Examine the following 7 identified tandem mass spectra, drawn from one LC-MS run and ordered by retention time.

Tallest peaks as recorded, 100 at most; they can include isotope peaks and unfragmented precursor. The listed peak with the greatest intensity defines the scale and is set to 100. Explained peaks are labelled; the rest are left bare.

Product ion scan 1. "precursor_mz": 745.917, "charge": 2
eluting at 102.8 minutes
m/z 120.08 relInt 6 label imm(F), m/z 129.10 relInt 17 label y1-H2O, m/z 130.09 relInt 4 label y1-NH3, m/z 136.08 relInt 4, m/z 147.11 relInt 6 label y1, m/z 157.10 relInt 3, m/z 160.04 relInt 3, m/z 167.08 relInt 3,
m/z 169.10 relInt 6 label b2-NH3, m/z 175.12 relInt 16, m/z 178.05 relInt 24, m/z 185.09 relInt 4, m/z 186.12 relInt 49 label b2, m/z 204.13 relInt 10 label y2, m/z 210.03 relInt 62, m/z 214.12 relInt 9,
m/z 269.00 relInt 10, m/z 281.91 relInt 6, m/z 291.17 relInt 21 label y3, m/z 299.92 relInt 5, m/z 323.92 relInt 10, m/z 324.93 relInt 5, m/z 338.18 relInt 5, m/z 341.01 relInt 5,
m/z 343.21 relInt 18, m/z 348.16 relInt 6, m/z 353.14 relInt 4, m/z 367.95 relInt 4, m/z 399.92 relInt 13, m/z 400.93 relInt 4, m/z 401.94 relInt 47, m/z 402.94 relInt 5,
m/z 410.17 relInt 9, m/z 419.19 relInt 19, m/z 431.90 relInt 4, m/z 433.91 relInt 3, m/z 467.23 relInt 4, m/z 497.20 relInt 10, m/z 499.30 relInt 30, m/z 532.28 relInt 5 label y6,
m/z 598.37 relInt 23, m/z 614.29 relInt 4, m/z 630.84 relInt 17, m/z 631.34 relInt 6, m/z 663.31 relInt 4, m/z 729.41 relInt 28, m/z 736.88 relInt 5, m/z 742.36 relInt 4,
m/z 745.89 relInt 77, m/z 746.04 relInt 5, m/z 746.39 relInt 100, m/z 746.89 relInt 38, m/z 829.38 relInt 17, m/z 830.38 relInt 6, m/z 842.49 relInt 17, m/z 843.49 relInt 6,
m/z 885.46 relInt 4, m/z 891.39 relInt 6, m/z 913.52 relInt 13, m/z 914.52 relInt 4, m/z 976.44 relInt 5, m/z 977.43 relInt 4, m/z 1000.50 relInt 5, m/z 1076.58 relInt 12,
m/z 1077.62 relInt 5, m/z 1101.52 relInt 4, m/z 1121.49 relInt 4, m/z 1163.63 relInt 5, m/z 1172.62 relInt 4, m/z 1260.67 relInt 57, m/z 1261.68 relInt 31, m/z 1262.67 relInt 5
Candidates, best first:
* KGEFLTLLGPSGSGK (0.90)
Matched intensity: 12%; Measured neutral mass: 1489.819 Da

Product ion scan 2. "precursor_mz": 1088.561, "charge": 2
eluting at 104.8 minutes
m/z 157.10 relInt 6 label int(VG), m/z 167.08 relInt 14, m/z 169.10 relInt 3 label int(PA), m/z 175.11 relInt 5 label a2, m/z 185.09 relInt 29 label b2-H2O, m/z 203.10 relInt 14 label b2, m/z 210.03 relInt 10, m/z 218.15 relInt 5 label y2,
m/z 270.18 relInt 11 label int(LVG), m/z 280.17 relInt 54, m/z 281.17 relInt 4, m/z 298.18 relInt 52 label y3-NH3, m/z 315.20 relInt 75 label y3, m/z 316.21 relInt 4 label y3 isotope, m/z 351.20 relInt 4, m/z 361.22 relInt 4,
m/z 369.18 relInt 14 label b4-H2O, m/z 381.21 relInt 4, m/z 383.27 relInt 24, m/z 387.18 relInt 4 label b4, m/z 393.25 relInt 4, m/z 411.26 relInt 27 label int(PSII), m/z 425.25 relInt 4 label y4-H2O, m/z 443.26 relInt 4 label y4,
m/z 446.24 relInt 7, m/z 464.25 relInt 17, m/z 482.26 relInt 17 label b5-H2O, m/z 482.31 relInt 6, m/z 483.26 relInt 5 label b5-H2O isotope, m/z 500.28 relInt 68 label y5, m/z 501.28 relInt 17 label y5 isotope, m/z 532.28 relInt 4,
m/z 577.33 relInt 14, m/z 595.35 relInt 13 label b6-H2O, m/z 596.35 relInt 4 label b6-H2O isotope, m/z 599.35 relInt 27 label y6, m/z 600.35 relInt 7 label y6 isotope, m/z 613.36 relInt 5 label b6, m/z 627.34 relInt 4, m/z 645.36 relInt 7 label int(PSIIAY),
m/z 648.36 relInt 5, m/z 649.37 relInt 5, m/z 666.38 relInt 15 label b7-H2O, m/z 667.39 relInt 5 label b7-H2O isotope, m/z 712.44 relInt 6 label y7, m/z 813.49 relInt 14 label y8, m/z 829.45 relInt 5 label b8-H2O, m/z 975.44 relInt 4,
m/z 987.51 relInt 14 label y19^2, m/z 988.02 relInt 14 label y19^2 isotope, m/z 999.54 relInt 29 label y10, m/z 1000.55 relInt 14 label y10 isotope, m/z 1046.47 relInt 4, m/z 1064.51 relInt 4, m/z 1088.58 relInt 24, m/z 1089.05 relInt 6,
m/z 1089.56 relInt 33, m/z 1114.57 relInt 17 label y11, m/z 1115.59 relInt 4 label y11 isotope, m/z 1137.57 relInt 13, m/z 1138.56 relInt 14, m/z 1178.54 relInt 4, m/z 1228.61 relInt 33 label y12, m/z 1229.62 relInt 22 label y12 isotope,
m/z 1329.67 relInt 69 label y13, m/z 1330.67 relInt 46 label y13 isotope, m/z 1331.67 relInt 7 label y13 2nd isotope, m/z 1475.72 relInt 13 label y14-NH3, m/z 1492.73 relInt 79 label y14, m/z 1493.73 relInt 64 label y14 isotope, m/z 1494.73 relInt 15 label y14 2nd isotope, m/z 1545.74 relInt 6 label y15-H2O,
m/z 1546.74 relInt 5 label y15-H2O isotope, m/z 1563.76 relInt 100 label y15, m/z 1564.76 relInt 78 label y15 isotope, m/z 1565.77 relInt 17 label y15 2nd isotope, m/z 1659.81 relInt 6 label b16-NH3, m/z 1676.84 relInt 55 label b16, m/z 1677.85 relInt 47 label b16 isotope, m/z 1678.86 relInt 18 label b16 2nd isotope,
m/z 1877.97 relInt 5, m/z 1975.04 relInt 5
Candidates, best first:
* TTPSIIAYTNDGETLVGQPAK (0.99)
Matched intensity: 80%; Measured neutral mass: 2175.107 Da

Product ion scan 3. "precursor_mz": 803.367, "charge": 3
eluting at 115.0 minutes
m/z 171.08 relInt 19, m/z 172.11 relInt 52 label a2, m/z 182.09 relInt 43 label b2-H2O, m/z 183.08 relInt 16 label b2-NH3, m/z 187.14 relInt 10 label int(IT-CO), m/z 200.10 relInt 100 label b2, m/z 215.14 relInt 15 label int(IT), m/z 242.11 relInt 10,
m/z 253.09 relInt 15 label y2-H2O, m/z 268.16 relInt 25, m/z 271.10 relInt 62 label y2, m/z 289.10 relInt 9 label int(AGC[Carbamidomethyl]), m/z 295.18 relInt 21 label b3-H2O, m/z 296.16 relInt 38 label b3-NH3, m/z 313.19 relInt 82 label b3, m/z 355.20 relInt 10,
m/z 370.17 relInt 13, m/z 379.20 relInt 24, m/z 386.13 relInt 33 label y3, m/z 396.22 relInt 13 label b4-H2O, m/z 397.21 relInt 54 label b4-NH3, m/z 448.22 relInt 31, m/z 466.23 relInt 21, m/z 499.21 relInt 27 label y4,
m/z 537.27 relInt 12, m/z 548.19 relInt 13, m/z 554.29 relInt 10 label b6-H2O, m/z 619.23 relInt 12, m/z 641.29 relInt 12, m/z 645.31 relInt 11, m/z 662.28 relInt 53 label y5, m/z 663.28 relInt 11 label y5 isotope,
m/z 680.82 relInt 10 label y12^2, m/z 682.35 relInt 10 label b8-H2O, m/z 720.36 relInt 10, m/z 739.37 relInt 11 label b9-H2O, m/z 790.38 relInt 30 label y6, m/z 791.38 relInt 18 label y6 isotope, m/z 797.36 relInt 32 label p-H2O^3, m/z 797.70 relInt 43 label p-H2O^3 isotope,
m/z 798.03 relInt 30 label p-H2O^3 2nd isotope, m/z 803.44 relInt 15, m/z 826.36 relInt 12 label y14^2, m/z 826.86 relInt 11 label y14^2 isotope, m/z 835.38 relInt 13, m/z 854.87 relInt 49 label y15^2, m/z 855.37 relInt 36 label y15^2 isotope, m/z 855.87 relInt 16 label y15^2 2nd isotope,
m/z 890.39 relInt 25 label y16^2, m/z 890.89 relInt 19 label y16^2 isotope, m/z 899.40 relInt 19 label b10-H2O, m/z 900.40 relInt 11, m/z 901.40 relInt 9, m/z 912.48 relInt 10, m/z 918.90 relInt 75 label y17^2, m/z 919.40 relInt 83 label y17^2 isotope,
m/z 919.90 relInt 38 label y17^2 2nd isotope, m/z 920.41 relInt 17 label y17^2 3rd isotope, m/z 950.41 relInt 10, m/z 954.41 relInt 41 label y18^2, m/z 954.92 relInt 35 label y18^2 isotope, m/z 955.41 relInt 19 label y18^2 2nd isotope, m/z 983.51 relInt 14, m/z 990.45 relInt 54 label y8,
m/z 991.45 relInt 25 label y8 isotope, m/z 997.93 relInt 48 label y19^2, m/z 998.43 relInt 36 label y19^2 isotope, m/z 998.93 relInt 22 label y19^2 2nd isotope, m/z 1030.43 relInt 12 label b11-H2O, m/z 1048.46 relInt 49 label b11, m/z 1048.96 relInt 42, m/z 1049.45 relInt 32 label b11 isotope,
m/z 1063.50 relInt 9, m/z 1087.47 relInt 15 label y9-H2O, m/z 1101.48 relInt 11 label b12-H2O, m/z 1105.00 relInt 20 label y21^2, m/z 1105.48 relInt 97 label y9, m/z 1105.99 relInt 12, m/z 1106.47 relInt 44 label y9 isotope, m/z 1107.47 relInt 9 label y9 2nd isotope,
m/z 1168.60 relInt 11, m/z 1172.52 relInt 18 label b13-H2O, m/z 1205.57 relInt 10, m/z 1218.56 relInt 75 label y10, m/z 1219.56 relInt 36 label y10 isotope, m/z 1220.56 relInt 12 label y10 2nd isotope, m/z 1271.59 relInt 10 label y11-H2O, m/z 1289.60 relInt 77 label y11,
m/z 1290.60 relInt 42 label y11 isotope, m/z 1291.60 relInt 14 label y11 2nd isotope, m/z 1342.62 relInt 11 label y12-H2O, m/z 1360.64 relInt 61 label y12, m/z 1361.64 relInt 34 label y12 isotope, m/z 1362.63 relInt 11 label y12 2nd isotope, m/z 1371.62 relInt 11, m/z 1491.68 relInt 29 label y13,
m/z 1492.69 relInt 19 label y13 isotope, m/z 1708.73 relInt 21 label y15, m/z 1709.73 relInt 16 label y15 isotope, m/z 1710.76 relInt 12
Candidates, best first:
* QAITSAGAGC[Carbamidomethyl]MAALDAEKYLDDH (0.99)
Matched intensity: 85%; Measured neutral mass: 2407.079 Da

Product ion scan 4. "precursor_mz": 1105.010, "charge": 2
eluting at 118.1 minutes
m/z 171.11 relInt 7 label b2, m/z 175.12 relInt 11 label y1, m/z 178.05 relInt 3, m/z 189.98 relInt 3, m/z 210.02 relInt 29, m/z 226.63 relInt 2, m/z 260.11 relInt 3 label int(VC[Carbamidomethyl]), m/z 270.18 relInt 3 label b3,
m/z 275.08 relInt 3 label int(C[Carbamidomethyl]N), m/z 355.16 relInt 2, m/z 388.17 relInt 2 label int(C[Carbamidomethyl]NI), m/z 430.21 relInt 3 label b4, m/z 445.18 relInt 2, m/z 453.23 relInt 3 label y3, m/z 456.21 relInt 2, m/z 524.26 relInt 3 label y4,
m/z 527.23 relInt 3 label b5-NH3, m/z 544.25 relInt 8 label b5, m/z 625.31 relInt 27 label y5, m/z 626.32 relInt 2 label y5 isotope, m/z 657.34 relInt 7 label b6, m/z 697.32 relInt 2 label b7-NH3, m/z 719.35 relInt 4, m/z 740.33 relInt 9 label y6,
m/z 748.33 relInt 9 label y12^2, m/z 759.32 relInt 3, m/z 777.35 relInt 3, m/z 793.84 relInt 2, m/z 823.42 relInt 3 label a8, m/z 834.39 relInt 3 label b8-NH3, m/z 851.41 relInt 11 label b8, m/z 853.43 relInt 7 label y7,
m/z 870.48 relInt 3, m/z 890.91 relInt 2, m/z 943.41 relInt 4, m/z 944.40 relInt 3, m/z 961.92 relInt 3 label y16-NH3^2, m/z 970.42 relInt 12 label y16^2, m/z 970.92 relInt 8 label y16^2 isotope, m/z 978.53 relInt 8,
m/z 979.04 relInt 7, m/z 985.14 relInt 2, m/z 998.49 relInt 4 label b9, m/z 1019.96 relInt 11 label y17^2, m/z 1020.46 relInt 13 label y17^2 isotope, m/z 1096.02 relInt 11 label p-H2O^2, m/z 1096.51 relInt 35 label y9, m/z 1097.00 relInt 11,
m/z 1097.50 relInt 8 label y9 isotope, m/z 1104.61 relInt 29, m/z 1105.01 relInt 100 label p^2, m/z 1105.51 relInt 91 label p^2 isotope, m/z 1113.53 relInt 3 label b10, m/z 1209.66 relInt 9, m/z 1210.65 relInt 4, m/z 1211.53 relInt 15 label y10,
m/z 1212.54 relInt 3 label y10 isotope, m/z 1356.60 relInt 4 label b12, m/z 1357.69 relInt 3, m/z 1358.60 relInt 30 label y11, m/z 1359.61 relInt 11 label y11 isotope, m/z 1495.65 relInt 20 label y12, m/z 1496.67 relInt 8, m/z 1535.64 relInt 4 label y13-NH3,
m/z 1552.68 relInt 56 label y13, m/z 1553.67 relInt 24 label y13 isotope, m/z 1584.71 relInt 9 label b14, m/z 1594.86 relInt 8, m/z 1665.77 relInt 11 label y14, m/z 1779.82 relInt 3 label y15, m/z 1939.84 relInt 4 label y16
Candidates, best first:
* AVVC[Carbamidomethyl]NIGHFDNEIDTAFMR (0.99)
Matched intensity: 80%; Measured neutral mass: 2208.005 Da

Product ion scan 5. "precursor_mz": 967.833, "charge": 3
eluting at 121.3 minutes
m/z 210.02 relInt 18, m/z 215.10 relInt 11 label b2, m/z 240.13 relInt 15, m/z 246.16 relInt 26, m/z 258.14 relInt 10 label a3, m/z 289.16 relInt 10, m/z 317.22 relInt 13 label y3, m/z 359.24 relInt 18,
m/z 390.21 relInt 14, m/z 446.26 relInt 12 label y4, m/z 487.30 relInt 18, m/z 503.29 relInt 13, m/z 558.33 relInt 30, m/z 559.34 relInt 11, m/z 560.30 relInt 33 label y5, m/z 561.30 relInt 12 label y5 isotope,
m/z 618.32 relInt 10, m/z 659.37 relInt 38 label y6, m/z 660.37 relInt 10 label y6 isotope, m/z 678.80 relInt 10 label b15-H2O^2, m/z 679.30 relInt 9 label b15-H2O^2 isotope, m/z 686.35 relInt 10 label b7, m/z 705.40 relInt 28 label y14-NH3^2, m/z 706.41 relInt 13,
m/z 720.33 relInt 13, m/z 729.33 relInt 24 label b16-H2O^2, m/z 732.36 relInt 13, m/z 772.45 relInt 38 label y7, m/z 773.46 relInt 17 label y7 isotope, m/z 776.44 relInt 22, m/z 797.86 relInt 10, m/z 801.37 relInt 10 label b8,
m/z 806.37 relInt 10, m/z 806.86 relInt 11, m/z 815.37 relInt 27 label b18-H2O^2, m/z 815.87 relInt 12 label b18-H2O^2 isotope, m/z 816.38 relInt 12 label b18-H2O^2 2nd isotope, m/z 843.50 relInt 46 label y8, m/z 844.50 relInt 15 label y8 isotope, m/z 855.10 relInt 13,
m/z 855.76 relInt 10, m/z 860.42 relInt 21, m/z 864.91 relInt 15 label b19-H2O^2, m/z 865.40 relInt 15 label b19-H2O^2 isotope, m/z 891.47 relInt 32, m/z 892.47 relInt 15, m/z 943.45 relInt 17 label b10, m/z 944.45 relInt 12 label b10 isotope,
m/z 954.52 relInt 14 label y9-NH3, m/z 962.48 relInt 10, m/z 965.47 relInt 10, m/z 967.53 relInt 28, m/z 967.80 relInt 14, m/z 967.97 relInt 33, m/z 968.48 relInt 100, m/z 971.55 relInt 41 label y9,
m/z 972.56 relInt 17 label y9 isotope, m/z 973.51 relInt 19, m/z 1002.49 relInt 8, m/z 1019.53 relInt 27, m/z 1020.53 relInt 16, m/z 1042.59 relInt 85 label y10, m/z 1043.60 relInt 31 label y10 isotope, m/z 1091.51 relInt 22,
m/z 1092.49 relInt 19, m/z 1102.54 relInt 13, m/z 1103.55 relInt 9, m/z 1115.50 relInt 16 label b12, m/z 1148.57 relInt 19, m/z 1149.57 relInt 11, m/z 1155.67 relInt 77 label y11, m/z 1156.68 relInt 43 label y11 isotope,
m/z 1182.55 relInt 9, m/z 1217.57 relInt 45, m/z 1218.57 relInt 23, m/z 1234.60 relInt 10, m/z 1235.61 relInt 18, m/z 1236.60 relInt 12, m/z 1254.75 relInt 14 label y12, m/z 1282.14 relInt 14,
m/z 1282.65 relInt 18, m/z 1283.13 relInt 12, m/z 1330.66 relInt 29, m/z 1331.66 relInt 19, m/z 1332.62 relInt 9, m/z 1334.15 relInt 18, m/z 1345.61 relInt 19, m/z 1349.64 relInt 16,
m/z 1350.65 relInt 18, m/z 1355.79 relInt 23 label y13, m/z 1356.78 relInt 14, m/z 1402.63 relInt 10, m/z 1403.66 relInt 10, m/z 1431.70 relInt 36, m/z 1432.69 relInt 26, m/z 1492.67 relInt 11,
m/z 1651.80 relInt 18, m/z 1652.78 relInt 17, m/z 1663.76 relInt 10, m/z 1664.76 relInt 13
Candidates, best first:
* DVASKANDAAGDGTTTATVLAQAIVNEGLK (0.99)
Matched intensity: 41%; Measured neutral mass: 2900.477 Da

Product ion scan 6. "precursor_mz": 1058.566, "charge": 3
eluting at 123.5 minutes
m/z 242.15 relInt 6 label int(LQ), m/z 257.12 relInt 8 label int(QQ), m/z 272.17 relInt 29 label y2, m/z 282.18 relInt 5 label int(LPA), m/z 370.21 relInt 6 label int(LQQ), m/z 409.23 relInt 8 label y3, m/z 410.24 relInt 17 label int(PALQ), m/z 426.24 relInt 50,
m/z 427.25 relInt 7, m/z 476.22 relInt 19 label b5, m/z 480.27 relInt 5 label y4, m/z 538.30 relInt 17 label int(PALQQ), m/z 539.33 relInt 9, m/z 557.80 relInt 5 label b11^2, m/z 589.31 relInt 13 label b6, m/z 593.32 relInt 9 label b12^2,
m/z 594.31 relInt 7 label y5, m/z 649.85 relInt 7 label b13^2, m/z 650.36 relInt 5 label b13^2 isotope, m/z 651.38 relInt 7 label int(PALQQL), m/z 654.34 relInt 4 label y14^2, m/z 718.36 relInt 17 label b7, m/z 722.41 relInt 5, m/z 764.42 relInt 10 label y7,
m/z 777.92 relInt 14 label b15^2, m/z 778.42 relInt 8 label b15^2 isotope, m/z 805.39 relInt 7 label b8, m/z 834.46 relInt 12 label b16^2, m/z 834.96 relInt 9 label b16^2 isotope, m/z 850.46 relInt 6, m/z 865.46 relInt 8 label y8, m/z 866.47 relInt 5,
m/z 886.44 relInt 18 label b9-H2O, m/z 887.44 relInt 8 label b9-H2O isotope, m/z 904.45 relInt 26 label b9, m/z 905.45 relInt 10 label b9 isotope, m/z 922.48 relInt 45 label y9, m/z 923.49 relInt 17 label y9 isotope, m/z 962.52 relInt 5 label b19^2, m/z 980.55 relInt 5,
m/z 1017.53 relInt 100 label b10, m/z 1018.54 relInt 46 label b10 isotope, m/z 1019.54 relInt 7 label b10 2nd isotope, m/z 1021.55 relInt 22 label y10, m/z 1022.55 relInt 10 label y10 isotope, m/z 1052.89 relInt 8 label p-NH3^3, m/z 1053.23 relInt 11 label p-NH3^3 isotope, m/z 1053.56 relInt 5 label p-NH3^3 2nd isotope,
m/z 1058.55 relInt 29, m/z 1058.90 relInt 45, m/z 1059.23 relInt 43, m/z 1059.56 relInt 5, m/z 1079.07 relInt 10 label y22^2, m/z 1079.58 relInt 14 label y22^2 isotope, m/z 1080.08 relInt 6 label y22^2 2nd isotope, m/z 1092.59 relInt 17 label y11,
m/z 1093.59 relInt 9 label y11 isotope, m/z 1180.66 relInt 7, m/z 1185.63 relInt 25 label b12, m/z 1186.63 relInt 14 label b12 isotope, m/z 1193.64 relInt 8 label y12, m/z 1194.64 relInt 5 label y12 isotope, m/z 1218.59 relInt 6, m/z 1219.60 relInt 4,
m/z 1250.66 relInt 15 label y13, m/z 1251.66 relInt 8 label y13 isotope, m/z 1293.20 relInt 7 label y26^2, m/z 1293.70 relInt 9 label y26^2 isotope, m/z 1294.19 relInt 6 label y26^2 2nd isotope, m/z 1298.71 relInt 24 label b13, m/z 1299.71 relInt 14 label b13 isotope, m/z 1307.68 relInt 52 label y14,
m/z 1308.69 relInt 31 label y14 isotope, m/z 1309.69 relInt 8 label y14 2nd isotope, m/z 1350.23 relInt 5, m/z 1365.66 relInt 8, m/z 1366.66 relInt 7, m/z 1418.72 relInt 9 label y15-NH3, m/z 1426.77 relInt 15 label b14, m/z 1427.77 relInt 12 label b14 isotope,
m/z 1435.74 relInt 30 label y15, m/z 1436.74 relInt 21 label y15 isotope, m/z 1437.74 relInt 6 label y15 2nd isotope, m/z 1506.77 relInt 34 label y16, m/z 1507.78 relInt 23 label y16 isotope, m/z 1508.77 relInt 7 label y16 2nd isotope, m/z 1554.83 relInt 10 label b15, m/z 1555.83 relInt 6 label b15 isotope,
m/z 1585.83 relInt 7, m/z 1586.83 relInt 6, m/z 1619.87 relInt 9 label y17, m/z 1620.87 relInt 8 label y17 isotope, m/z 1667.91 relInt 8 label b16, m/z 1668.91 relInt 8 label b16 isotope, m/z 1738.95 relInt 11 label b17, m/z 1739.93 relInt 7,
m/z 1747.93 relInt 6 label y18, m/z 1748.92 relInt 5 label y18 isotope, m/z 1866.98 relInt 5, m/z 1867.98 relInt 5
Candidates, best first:
* [Gln->pyro-Glu]-QAGVHIESVLPALQQLAQGGTAVGTGINAHPR (0.99)
Matched intensity: 80%; Measured neutral mass: 3172.676 Da

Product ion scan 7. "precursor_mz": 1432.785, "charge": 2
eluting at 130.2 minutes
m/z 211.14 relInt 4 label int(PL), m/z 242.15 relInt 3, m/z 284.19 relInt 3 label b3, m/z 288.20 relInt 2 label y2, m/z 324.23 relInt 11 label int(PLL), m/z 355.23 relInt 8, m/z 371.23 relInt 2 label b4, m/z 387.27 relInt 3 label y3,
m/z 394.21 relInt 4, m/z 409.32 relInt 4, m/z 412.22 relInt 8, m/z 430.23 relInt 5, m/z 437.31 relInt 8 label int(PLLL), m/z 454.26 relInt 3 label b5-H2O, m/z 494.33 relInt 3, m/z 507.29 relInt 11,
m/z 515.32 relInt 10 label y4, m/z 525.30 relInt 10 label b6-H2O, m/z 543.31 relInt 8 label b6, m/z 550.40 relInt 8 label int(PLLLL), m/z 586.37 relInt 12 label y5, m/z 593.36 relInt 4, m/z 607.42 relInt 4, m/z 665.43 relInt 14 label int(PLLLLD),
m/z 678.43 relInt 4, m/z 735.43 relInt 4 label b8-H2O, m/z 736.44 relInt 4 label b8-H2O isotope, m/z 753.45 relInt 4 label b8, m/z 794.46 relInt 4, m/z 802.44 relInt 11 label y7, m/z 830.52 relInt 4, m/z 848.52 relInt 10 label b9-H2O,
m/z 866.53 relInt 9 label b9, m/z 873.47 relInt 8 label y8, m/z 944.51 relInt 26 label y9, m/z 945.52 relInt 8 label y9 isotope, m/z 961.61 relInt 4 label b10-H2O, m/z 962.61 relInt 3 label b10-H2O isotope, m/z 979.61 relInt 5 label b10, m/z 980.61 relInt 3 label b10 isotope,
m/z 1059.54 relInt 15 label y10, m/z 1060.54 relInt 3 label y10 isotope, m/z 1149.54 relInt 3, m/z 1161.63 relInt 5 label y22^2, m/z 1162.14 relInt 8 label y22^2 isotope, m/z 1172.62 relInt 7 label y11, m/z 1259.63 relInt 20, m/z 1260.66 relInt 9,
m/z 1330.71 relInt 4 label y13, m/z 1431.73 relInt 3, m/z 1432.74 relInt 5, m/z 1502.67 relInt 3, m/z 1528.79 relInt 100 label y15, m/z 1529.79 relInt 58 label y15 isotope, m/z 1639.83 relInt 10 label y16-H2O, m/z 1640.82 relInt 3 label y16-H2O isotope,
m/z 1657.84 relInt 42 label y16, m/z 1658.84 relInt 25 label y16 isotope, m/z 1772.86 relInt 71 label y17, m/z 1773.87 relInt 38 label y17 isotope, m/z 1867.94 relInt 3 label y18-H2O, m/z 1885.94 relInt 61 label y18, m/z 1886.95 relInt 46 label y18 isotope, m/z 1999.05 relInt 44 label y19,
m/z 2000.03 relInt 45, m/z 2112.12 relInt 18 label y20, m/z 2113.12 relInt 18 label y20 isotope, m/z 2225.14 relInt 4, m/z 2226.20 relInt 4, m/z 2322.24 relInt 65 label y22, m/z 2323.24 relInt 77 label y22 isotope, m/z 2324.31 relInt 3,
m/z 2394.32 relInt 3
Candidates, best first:
* GLLSTAPLLLLDEPTASLDAASEAQVLR (0.99)
Matched intensity: 85%; Measured neutral mass: 2863.555 Da

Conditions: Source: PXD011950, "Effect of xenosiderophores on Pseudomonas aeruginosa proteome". The sample material stems from Pseudomonas aeruginosa PAO1. Experimental condition: strain: PAO1; material: cell lysate; medium: iron-starvation medium. Enzyme: trypsin. MS instrument: Q Exactive.